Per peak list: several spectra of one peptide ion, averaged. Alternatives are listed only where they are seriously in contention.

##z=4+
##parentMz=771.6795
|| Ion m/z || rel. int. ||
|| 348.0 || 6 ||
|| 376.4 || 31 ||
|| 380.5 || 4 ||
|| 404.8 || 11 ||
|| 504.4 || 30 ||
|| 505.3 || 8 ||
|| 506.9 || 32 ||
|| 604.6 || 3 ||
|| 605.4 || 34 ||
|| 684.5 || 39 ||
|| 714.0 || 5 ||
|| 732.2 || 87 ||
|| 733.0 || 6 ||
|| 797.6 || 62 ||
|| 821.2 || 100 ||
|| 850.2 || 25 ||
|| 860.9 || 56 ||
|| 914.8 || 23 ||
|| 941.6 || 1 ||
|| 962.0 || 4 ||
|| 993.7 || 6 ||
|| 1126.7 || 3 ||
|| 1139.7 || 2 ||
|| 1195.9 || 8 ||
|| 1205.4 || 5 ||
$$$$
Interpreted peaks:
mz,ion
376.4,y1
504.4,y2
605.4,y3
797.6,y20³⁺
348.0,b4²⁺
404.8,b5²⁺
506.9,b7²⁺
684.5,b10²⁺
993.7,b16²⁺
732.2,b18³⁺
860.9,b22³⁺
850.2,y14-H2O²⁺
914.8,y15-H2O²⁺
1195.9,y20²⁺ or b20-H2O²⁺
505.3,y2 isotope
Peptide candidates:
1. [+229.1629]-VIHDNFGIIEGLM[+15.9949]TTVHAITATQK[+229.1629] | probable, 90%
Mods: a TMT 6/10/11-plex tag on the N-terminus, oxidation on M13 and a TMT 6/10/11-plex tag on K24
Formula: C132[13C]8H229N33[15N]2O40S
Calculated mass: 3082.6891 Da
Bond coverage: 9 of 23
From protein: Glyceraldehyde-3-phosphate dehydrogenase 2, cytosolic (GAPC2, Q09054)
Location: 165-188

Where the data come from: Species sampled: Zea mays. Fragmentation: CID. Fragment tolerance: 0.5 m/z.